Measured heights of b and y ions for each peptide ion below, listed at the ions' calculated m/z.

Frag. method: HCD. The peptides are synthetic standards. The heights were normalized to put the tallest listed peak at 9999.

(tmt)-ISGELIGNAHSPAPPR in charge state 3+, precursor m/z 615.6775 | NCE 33
[175.119, 400] y1
[272.172, 200] y2
[343.254, 400] b1
[369.224, 1200] y3
[381.206, 1100] y7(2+)
[416.725, 300] y8(2+)
[430.286, 200] b2
[440.262, 200] y4
[473.746, 200] y9(2+)
[487.308, 100] b3
[502.257, 600] y10(2+)
[537.314, 5898] y5
[558.799, 200] y11(2+)
[611.343, 1700] b10(2+)
[616.350, 9999] b4
[624.346, 3798] y6
[654.859, 1999] b11(2+)
[729.434, 2500] b5
[738.904, 400] b13(2+)
[761.405, 1100] y7
[832.442, 200] y8
[842.518, 600] b6
[899.540, 500] b7
[946.485, 200] y9
[1003.507, 500] y10
[1013.583, 500] b8
[1084.620, 900] b9

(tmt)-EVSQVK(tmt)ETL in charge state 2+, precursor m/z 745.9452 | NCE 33
[233.150, 200] y2
[359.213, 8798] b1
[458.281, 4799] b2
[517.308, 200] y7(2+)
[545.313, 2099] b3
[565.353, 5200] b6(2+)
[629.874, 9999] b7(2+)
[673.372, 3701] b4
[680.398, 6601] b8(2+)
[719.450, 3701] y4
[772.440, 3601] b5
[818.518, 1899] y5
[946.577, 1000] y6
[1033.609, 3601] y7
[1132.677, 2500] y8

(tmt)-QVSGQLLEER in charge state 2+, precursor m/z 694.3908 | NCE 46
[175.119, 9999] y1
[304.162, 7099] y2
[358.229, 9501] b1
[433.204, 700] y3
[457.297, 4199] b2
[544.329, 3401] b3
[546.288, 800] y4
[601.351, 3701] b4
[659.372, 800] y5
[729.409, 8700] b5
[787.431, 200] y6
[842.493, 1999] b6
[844.452, 600] y7
[931.484, 1300] y8
[955.577, 200] b7
[1030.553, 800] y9